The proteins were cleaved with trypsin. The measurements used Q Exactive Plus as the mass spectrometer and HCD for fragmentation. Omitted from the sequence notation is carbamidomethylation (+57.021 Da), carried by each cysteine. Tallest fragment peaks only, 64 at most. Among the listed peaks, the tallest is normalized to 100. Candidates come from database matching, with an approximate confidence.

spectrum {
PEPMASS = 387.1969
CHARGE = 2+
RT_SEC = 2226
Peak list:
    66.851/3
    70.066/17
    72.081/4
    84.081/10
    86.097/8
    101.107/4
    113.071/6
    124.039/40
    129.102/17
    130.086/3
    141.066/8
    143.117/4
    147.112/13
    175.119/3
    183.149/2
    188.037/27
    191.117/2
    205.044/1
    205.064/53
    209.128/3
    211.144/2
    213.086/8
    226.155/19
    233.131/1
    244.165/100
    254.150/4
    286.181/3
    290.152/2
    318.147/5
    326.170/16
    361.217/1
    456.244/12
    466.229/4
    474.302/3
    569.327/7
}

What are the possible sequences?
GM(+15.99)LPDPK (almost certain)

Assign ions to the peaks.
147.112: y1
244.165: y2
456.244: y4
569.327: y5
205.064: b2
318.147: b3
129.102: y1-H2O
130.086: y1-NH3
226.155: y2-H2O
141.066: b2-CH4SO
254.150: b3-CH4SO
466.229: b5-CH4SO
290.152: a3
183.149: int LP-CO
211.144: int LP
213.086: int PD
326.170: int LPD
70.066: Imm-P
84.081: Imm-K-NH3
86.097: Imm-L/I
101.107: Imm-K